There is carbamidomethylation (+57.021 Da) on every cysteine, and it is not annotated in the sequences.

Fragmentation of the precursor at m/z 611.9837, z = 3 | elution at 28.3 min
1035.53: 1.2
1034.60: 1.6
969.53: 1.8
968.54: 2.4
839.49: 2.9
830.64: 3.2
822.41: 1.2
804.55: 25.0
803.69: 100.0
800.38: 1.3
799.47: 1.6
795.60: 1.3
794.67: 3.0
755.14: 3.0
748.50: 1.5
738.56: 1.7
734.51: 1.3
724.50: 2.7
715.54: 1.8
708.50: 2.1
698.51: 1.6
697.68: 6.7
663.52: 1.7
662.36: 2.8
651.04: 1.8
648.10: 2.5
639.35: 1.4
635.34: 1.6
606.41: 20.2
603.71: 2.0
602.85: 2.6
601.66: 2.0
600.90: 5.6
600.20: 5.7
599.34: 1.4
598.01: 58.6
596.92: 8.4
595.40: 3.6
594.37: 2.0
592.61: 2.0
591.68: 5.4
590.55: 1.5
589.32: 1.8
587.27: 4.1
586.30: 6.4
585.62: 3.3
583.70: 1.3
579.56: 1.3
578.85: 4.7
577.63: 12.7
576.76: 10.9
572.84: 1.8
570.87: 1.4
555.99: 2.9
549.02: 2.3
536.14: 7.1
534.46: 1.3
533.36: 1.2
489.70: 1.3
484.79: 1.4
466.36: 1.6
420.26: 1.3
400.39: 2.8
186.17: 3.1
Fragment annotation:
595.40: y4
724.50: y5
839.49: y6
968.54: y7
549.02: y8^2
598.01: y9^2
648.10: y10^2
697.68: y11^2
755.14: y12^2
803.69: y13^2
536.14: y13^3
555.99: b10^2
830.64: b14^2
606.41: precursor-H2O^3
969.53: y7 M+1
Possible peptides: {"[+43.0058]-GKPDVVVKEDEEYKR": 0.85, "anything else": 0.15}
Modified residues: carbamylation on the N-terminus
Calculated monoisotopic mass: 1832.9268 Da
Error: +1.3 ppm
Share of listed intensity explained: 58%
Bonds covered: 11 of 14
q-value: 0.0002
Neutral mass: 1832.929 Da
Order not fixed by the main ion series: G1-K2, E12-K14

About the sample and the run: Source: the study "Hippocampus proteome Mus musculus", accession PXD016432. organism=Mus musculus. Protease used: trypsin. Spectra from Orbitrap Fusion ETD, fragmentation method CID. The fragment scans are low resolution (about ±0.5 m/z).